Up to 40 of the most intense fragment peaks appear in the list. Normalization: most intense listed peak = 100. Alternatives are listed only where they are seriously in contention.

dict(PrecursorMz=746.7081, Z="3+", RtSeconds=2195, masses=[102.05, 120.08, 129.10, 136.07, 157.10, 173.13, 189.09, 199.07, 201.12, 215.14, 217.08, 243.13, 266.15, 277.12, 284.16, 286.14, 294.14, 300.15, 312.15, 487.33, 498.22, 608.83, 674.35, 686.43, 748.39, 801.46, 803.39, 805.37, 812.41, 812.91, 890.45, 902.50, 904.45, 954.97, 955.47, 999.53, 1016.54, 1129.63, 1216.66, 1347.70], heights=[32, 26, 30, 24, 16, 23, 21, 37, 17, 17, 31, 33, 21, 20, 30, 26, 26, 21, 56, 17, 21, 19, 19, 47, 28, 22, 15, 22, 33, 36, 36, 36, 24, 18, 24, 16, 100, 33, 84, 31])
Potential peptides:
1. ESIEGVEFMSINTDAQALRK (99%)
PTMs: none; Elemental formula: C95H156N26O34S; Precursor error: +1.2 ppm; Taxon: Vibrio cholerae; Neutral mass: 2237.102 Da
Peaks accounted for:
102.05  a1
120.08  imm. F
129.10  y1-18
157.10  internal-GV
173.13  internal-SI-28
189.09  a2
199.07  b2-18
201.12  internal-SI
215.14  internal-IE-28
217.08  b2
243.13  internal-IE
277.12  internal-EF
286.14  internal-EGV
300.15  internal-IEG
312.15  b3-18
487.33  y4
498.22  b5-18
608.83  y11^2+
674.35  y12^2+
686.43  y6
801.46  y7
812.41  y14^2+
812.91  y14^2+ isotope
890.45  y16^2+
902.50  y8
954.97  y17^2+
955.47  y17^2+ isotope
1016.54  y9
1129.63  y10
1216.66  y11
1347.70  y12

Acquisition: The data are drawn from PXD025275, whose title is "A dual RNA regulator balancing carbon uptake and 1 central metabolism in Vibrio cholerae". The sample originates from Vibrio cholerae O1 biovar El Tor str. N16961. Recorded for this sample: material: cell lysate immunoprecipitate; genotype: wild type with empty vector control; treatment: anti-FLAG pull-down; medium: LB; time: mid-log phase. Proteolytic enzyme: trypsin. Note that the data were acquired on Q Exactive Plus with HCD fragmentation.